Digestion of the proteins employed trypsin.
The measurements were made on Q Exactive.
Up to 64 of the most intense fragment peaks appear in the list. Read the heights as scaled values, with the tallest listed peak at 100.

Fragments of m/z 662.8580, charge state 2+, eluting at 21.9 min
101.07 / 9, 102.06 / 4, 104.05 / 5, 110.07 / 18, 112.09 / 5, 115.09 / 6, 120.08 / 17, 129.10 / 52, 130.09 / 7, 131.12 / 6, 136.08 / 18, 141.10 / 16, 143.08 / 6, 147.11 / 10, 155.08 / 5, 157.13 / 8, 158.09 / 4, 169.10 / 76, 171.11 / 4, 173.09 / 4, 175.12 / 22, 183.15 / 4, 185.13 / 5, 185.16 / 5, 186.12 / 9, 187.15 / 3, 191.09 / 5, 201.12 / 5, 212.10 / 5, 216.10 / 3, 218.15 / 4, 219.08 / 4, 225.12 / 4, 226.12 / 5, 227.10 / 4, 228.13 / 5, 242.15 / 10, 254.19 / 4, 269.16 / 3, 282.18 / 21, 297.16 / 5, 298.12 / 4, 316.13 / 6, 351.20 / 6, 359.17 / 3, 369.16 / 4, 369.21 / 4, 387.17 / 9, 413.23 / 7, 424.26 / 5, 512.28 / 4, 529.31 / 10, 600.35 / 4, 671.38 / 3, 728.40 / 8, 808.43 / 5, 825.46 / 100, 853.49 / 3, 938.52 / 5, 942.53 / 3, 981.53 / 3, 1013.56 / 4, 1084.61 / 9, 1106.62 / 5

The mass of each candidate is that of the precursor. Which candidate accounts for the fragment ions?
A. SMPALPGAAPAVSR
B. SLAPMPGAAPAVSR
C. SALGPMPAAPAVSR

Option A. Series b and y, matched ions: 11 for A, 9 for B and 4 for C.

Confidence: 99%
Fragment matches:
ion	m/z
imm(M)	104.05
imm(R-NH3)	112.09
y1-NH3	158.09
y1	175.12
a2	191.09
b2	219.08
int. PGA	226.12
int. PAL	282.18
int. PGAA	297.16
b3-H2O	298.12
b3	316.13
a4	359.17
b4-H2O	369.16
b4	387.17
y9 2+	413.23
y5-NH3	512.28
y5	529.31
y6	600.35
y7	671.38
y8	728.40
y9-NH3	808.43
y9	825.46
y12	1106.62